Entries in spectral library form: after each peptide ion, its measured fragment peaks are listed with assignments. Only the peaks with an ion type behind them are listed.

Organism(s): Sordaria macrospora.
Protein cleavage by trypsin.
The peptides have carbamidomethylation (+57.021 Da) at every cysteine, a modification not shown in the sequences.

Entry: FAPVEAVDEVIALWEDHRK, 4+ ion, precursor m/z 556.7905
m=159.092 i=136 (imm. W)
m=191.118 i=342 (a2+)
m=219.113 i=226 (b2+)
m=316.164 i=91 (b3+)
m=326.171 i=411 (internal-PVE)
m=344.145 i=460 (internal-VDE)
m=415.180 i=90 (internal-EAVD)
m=415.235 i=71 (b4+)
m=440.274 i=776 (y3+)
m=457.231 i=76 (internal-DEVI)
m=492.258 i=68 (y7++)
m=527.773 i=61 (y8++)
m=544.274 i=283 (b5+)
m=584.316 i=288 (y9++)
m=587.314 i=138 (a6+)
m=611.303 i=301 (internal-PVEAVD)
m=615.315 i=649 (b6+)
m=684.337 i=523 (y5+)
m=698.369 i=87 (y11++)
m=852.402 i=89 (y6-H2O+)
m=870.414 i=999 (y6+)
m=983.487 i=474 (y7+)
m=1054.543 i=597 (y8+)
m=1167.631 i=297 (y9+)
m=1510.745 i=320 (y12+)
Probability correct: 0.99